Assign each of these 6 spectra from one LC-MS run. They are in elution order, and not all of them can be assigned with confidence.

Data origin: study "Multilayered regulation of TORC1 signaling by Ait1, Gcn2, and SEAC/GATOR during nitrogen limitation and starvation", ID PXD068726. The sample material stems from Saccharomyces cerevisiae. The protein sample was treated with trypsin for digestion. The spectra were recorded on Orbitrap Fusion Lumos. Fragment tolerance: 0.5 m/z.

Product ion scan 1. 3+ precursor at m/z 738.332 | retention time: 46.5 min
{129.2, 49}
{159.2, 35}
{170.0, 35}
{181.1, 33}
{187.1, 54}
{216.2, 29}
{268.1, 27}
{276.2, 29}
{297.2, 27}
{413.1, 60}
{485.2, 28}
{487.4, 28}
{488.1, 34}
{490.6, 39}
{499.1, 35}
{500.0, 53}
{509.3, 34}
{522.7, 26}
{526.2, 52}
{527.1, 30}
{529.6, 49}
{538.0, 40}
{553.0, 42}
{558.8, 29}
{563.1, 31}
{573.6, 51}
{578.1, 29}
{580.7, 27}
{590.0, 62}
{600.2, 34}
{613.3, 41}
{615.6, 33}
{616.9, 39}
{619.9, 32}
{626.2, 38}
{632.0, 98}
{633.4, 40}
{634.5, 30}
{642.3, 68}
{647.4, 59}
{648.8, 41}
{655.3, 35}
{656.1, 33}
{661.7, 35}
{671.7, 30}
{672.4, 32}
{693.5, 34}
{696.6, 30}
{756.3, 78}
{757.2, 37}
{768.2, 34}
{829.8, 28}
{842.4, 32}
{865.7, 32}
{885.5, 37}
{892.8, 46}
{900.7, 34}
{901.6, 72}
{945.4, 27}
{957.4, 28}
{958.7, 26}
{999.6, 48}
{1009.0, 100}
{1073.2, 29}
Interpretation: VSQTGEKSES[+79.9663]TNETEIHEK, 50%; or VSQTGEKSEST[+79.9663]NETEIHEK, 25%; or VSQTGEKS[+79.9663]ESTNETEIHEK, 20%
The site of the modification is ambiguous.
Precursor neutral mass: 2211.974 Da
Interpreted peaks (top candidate):
{129.2, 49} (none)
{159.2, 35} (a2)
{170.0, 35} (none)
{181.1, 33} (none)
{187.1, 54} (b2)
{216.2, 29} (none)
{268.1, 27} (none)
{276.2, 29} (y2)
{297.2, 27} (b3-H2O)
{413.1, 60} (y3)
{485.2, 28} (none)
{487.4, 28} (none)
{488.1, 34} (none)
{490.6, 39} (none)
{499.1, 35} (none)
{500.0, 53} (none)
{509.3, 34} (none)
{522.7, 26} (none)
{526.2, 52} (y4)
{527.1, 30} (none)
{529.6, 49} (none)
{538.0, 40} (y13(3+))
{553.0, 42} (none)
{558.8, 29} (b11-H3PO4(2+))
{563.1, 31} (none)
{573.6, 51} (none)
{578.1, 29} (none)
{580.7, 27} (none)
{590.0, 62} (none)
{600.2, 34} (y15(3+))
{613.3, 41} (none)
{615.6, 33} (none)
{616.9, 39} (none)
{619.9, 32} (none)
{626.2, 38} (none)
{632.0, 98} (none)
{633.4, 40} (none)
{634.5, 30} (none)
{642.3, 68} (none)
{647.4, 59} (none)
{648.8, 41} (none)
{655.3, 35} (y5)
{656.1, 33} (none)
{661.7, 35} (none)
{671.7, 30} (none)
{672.4, 32} (none)
{693.5, 34} (none)
{696.6, 30} (none)
{756.3, 78} (y6)
{757.2, 37} (y6 M+1)
{768.2, 34} (none)
{829.8, 28} (none)
{842.4, 32} (none)
{865.7, 32} (none)
{885.5, 37} (y7)
{892.8, 46} (none)
{900.7, 34} (none)
{901.6, 72} (none)
{945.4, 27} (none)
{957.4, 28} (none)
{958.7, 26} (none)
{999.6, 48} (y8)
{1009.0, 100} (none)
{1073.2, 29} (none)

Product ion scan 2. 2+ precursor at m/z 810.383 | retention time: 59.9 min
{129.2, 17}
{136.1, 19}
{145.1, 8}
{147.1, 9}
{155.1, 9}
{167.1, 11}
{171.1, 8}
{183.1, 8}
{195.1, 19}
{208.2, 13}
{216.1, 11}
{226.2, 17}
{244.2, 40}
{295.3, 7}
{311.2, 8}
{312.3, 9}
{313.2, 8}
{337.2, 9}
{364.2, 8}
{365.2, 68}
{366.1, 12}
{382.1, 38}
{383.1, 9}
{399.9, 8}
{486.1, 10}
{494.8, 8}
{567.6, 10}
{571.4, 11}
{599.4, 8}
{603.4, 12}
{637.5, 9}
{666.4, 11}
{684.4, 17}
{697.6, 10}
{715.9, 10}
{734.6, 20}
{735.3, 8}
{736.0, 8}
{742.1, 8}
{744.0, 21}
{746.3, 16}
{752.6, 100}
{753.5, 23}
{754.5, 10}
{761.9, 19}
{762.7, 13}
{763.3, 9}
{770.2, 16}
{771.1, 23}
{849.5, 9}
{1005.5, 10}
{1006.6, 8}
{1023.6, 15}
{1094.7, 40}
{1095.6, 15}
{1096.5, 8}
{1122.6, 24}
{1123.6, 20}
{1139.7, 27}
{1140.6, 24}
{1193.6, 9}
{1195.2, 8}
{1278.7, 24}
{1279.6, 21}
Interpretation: RNTNIYSSSVSS[+79.9663]PK, 90%; or RNTNIYSSSVS[+79.9663]SPK, 5%
The site of the modification is ambiguous.
Calculated mass: 1618.7352 Da | Explained intensity: 27% | Backbone bonds with an ion: 8 of 13 | Precursor neutral mass: 1618.751 Da
Interpreted peaks (top candidate):
{129.2, 17} (a1 or y1-H2O)
{136.1, 19} (imm Y)
{145.1, 8} (none)
{147.1, 9} (y1)
{155.1, 9} (none)
{167.1, 11} (none)
{171.1, 8} (none)
{183.1, 8} (none)
{195.1, 19} (none)
{208.2, 13} (none)
{216.1, 11} (none)
{226.2, 17} (y2-H2O)
{244.2, 40} (y2)
{295.3, 7} (none)
{311.2, 8} (none)
{312.3, 9} (none)
{313.2, 8} (none)
{337.2, 9} (none)
{364.2, 8} (none)
{365.2, 68} (none)
{366.1, 12} (none)
{382.1, 38} (none)
{383.1, 9} (none)
{399.9, 8} (none)
{486.1, 10} (b4)
{494.8, 8} (none)
{567.6, 10} (none)
{571.4, 11} (a5)
{599.4, 8} (b5)
{603.4, 12} (none)
{637.5, 9} (none)
{666.4, 11} (y6-H2O or y12-H2O(2+))
{684.4, 17} (y6)
{697.6, 10} (none)
{715.9, 10} (none)
{734.6, 20} (none)
{735.3, 8} (none)
{736.0, 8} (none)
{742.1, 8} (none)
{744.0, 21} (none)
{746.3, 16} (none)
{752.6, 100} (none)
{753.5, 23} (none)
{754.5, 10} (none)
{761.9, 19} (none)
{762.7, 13} (none)
{763.3, 9} (none)
{770.2, 16} (none)
{771.1, 23} (none)
{849.5, 9} (b7)
{1005.5, 10} (b9-H2O)
{1006.6, 8} (none)
{1023.6, 15} (b9)
{1094.7, 40} (none)
{1095.6, 15} (none)
{1096.5, 8} (none)
{1122.6, 24} (b10)
{1123.6, 20} (b10 M+1)
{1139.7, 27} (none)
{1140.6, 24} (none)
{1193.6, 9} (none)
{1195.2, 8} (none)
{1278.7, 24} (b12-H3PO4)
{1279.6, 21} (b12-H3PO4 M+1)

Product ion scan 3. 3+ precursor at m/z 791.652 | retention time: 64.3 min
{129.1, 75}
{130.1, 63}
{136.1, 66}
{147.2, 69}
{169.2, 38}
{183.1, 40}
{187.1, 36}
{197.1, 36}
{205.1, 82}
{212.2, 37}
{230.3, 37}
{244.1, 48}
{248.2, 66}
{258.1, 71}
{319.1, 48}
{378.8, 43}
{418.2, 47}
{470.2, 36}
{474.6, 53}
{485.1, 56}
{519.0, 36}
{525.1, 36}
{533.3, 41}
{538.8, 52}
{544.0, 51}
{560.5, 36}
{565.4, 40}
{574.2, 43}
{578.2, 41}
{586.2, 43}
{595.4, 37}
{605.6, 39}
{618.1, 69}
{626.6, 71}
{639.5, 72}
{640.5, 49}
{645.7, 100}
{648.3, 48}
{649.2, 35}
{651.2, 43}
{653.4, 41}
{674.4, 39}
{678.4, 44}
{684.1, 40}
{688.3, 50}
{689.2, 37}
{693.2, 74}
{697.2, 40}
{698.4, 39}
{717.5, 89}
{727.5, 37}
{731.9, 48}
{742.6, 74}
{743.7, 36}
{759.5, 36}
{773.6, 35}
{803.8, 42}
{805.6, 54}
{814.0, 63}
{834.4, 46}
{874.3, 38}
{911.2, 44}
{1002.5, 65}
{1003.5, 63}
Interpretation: M[+15.9949]GS[+79.9663]TSATSKENT[+79.9663]PEQDDVATK, 20%; or M[+15.9949]GSTS[+79.9663]ATSKENT[+79.9663]PEQDDVATK, 15%; or M[+15.9949]GSTSATS[+79.9663]KENT[+79.9663]PEQDDVATK, 10%; or M[+15.9949]GST[+79.9663]SATSKENT[+79.9663]PEQDDVATK, 10%
The site of the modification is ambiguous.
Precursor neutral mass: 2371.934 Da
Interpreted peaks (top candidate):
{129.1, 75} (y1-H2O)
{130.1, 63} (none)
{136.1, 66} (none)
{147.2, 69} (y1)
{169.2, 38} (none)
{183.1, 40} (none)
{187.1, 36} (none)
{197.1, 36} (none)
{205.1, 82} (b2)
{212.2, 37} (none)
{230.3, 37} (none)
{244.1, 48} (none)
{248.2, 66} (y2)
{258.1, 71} (none)
{319.1, 48} (y3)
{378.8, 43} (none)
{418.2, 47} (y4)
{470.2, 36} (none)
{474.6, 53} (none)
{485.1, 56} (none)
{519.0, 36} (none)
{525.1, 36} (none)
{533.3, 41} (y5)
{538.8, 52} (b10(2+))
{544.0, 51} (none)
{560.5, 36} (none)
{565.4, 40} (none)
{574.2, 43} (none)
{578.2, 41} (none)
{586.2, 43} (none)
{595.4, 37} (none)
{605.6, 39} (none)
{618.1, 69} (none)
{626.6, 71} (none)
{639.5, 72} (none)
{640.5, 49} (none)
{645.7, 100} (none)
{648.3, 48} (y6)
{649.2, 35} (none)
{651.2, 43} (none)
{653.4, 41} (none)
{674.4, 39} (none)
{678.4, 44} (none)
{684.1, 40} (none)
{688.3, 50} (none)
{689.2, 37} (none)
{693.2, 74} (none)
{697.2, 40} (none)
{698.4, 39} (none)
{717.5, 89} (none)
{727.5, 37} (none)
{731.9, 48} (none)
{742.6, 74} (none)
{743.7, 36} (none)
{759.5, 36} (p-H3PO4(3+))
{773.6, 35} (none)
{803.8, 42} (none)
{805.6, 54} (none)
{814.0, 63} (none)
{834.4, 46} (none)
{874.3, 38} (none)
{911.2, 44} (none)
{1002.5, 65} (y9)
{1003.5, 63} (none)

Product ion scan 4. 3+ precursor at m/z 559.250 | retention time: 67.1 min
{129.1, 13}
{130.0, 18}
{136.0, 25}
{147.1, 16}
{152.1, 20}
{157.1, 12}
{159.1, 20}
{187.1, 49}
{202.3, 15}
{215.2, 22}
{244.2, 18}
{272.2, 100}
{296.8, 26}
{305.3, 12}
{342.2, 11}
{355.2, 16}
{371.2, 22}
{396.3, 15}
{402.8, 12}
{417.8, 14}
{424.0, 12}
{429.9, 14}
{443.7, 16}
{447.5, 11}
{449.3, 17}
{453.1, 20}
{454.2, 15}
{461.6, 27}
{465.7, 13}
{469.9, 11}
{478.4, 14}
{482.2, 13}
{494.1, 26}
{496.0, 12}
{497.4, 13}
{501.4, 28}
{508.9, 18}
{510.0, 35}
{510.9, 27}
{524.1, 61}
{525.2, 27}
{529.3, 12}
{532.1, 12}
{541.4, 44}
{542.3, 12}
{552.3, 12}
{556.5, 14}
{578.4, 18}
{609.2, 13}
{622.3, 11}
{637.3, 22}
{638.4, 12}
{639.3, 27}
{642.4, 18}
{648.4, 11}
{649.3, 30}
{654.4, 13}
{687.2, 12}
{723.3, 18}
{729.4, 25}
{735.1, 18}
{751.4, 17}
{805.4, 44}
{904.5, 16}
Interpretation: RSPS[+79.9663]NLNSTSVT[+79.9663]PR, 50%; or RS[+79.9663]PSNLNSTSVT[+79.9663]PR, 35%; or RSPSNLNS[+79.9663]TSVT[+79.9663]PR, 10%
The site of the modification is ambiguous.
Precursor neutral mass: 1674.728 Da
Interpreted peaks (top candidate):
{129.1, 13} (a1)
{130.0, 18} (none)
{136.0, 25} (none)
{147.1, 16} (none)
{152.1, 20} (none)
{157.1, 12} (y1-H2O)
{159.1, 20} (none)
{187.1, 49} (none)
{202.3, 15} (none)
{215.2, 22} (none)
{244.2, 18} (b2)
{272.2, 100} (y2)
{296.8, 26} (none)
{305.3, 12} (none)
{342.2, 11} (none)
{355.2, 16} (y3-H3PO4)
{371.2, 22} (none)
{396.3, 15} (none)
{402.8, 12} (none)
{417.8, 14} (none)
{424.0, 12} (none)
{429.9, 14} (none)
{443.7, 16} (none)
{447.5, 11} (none)
{449.3, 17} (none)
{453.1, 20} (y3)
{454.2, 15} (none)
{461.6, 27} (none)
{465.7, 13} (none)
{469.9, 11} (none)
{478.4, 14} (none)
{482.2, 13} (none)
{494.1, 26} (none)
{496.0, 12} (none)
{497.4, 13} (none)
{501.4, 28} (none)
{508.9, 18} (none)
{510.0, 35} (none)
{510.9, 27} (none)
{524.1, 61} (b5-H3PO4)
{525.2, 27} (b5-H3PO4 M+1)
{529.3, 12} (none)
{532.1, 12} (none)
{541.4, 44} (y5-H3PO4)
{542.3, 12} (y5-H3PO4 M+1)
{552.3, 12} (y4)
{556.5, 14} (none)
{578.4, 18} (none)
{609.2, 13} (none)
{622.3, 11} (b5)
{637.3, 22} (b6-H3PO4)
{638.4, 12} (b6-H3PO4 M+1)
{639.3, 27} (y5)
{642.4, 18} (y6-H3PO4)
{648.4, 11} (none)
{649.3, 30} (none)
{654.4, 13} (none)
{687.2, 12} (none)
{723.3, 18} (y6-NH3)
{729.4, 25} (y7-H3PO4)
{735.1, 18} (none)
{751.4, 17} (none)
{805.4, 44} (none)
{904.5, 16} (none)

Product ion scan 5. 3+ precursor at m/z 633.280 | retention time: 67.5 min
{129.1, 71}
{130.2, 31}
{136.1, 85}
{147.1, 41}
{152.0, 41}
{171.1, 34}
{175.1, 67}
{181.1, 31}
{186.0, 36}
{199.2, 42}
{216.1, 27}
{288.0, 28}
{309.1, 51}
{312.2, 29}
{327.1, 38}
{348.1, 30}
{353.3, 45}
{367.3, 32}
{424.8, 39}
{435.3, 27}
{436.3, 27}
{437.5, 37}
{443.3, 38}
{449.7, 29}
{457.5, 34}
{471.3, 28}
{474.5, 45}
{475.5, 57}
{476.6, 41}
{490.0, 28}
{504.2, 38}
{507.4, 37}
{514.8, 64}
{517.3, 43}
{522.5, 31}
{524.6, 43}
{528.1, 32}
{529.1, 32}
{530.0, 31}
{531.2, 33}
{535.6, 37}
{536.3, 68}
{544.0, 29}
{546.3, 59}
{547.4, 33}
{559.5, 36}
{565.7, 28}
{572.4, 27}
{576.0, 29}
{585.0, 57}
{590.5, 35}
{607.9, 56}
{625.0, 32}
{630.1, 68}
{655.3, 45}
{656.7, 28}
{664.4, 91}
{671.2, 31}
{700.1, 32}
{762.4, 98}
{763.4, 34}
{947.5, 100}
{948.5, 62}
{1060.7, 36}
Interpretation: ESQGAS[+79.9663]PTLGQSEAYHR, 90%; or ES[+79.9663]QGASPTLGQSEAYHR, 5%
The site of the modification is ambiguous.
Calculated mass: 1896.8003 Da | Explained intensity: 26% | Backbone bonds with an ion: 7 of 16 | Precursor neutral mass: 1896.818 Da
Interpreted peaks (top candidate):
{129.1, 71} (none)
{130.2, 31} (none)
{136.1, 85} (imm Y)
{147.1, 41} (none)
{152.0, 41} (none)
{171.1, 34} (none)
{175.1, 67} (y1)
{181.1, 31} (none)
{186.0, 36} (none)
{199.2, 42} (none)
{216.1, 27} (none)
{288.0, 28} (none)
{309.1, 51} (none)
{312.2, 29} (y2)
{327.1, 38} (none)
{348.1, 30} (none)
{353.3, 45} (none)
{367.3, 32} (none)
{424.8, 39} (none)
{435.3, 27} (none)
{436.3, 27} (none)
{437.5, 37} (none)
{443.3, 38} (none)
{449.7, 29} (none)
{457.5, 34} (none)
{471.3, 28} (none)
{474.5, 45} (y8(2+))
{475.5, 57} (none)
{476.6, 41} (none)
{490.0, 28} (none)
{504.2, 38} (none)
{507.4, 37} (none)
{514.8, 64} (none)
{517.3, 43} (none)
{522.5, 31} (none)
{524.6, 43} (none)
{528.1, 32} (none)
{529.1, 32} (none)
{530.0, 31} (none)
{531.2, 33} (none)
{535.6, 37} (none)
{536.3, 68} (none)
{544.0, 29} (none)
{546.3, 59} (y4)
{547.4, 33} (none)
{559.5, 36} (none)
{565.7, 28} (none)
{572.4, 27} (y10-H2O(2+))
{576.0, 29} (none)
{585.0, 57} (none)
{590.5, 35} (none)
{607.9, 56} (none)
{625.0, 32} (none)
{630.1, 68} (y11(2+))
{655.3, 45} (none)
{656.7, 28} (none)
{664.4, 91} (none)
{671.2, 31} (none)
{700.1, 32} (none)
{762.4, 98} (y6)
{763.4, 34} (y6 M+1)
{947.5, 100} (y8)
{948.5, 62} (y8 M+1)
{1060.7, 36} (y9)

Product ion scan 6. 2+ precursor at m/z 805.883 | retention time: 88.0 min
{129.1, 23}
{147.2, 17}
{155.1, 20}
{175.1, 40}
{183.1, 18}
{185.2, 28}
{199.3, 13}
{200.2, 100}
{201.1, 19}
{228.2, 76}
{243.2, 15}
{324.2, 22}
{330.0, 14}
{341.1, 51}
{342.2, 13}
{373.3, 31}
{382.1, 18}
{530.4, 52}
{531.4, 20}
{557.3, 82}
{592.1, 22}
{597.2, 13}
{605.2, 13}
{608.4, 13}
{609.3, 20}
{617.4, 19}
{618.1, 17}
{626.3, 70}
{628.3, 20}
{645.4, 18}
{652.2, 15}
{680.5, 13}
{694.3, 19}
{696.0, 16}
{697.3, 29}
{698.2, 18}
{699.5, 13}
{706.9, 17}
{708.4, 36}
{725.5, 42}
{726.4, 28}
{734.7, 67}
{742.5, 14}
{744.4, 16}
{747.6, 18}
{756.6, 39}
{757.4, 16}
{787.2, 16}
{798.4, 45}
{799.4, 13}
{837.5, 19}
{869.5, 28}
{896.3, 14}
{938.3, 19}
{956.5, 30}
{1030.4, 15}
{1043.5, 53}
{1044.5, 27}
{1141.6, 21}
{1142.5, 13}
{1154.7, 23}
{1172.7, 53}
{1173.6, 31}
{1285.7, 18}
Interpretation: NLLESSATAS[+79.9663]PSPTR, 95%
Calculated mass: 1609.7349 Da | Explained intensity: 50% | Backbone bonds with an ion: 6 of 14 | Precursor neutral mass: 1609.751 Da
Interpreted peaks:
{129.1, 23} (none)
{147.2, 17} (none)
{155.1, 20} (none)
{175.1, 40} (y1)
{183.1, 18} (none)
{185.2, 28} (none)
{199.3, 13} (none)
{200.2, 100} (a2)
{201.1, 19} (none)
{228.2, 76} (b2)
{243.2, 15} (none)
{324.2, 22} (b3-NH3)
{330.0, 14} (none)
{341.1, 51} (b3)
{342.2, 13} (none)
{373.3, 31} (y3)
{382.1, 18} (none)
{530.4, 52} (none)
{531.4, 20} (none)
{557.3, 82} (y5 or b5)
{592.1, 22} (none)
{597.2, 13} (none)
{605.2, 13} (none)
{608.4, 13} (none)
{609.3, 20} (none)
{617.4, 19} (none)
{618.1, 17} (none)
{626.3, 70} (y6-H3PO4 or b6-H2O)
{628.3, 20} (none)
{645.4, 18} (none)
{652.2, 15} (none)
{680.5, 13} (none)
{694.3, 19} (none)
{696.0, 16} (none)
{697.3, 29} (y7-H3PO4 or b7-H2O)
{698.2, 18} (none)
{699.5, 13} (none)
{706.9, 17} (none)
{708.4, 36} (none)
{725.5, 42} (none)
{726.4, 28} (none)
{734.7, 67} (none)
{742.5, 14} (none)
{744.4, 16} (none)
{747.6, 18} (none)
{756.6, 39} (p-H3PO4(2+))
{757.4, 16} (none)
{787.2, 16} (none)
{798.4, 45} (y8-H3PO4)
{799.4, 13} (none)
{837.5, 19} (none)
{869.5, 28} (y9-H3PO4 or b9-H2O)
{896.3, 14} (y8)
{938.3, 19} (none)
{956.5, 30} (y10-H3PO4 or b10-H3PO4)
{1030.4, 15} (none)
{1043.5, 53} (y11-H3PO4)
{1044.5, 27} (y11-H3PO4 M+1)
{1141.6, 21} (y11)
{1142.5, 13} (y11 M+1)
{1154.7, 23} (none)
{1172.7, 53} (y12-H3PO4)
{1173.6, 31} (y12-H3PO4 M+1)
{1285.7, 18} (y13-H3PO4)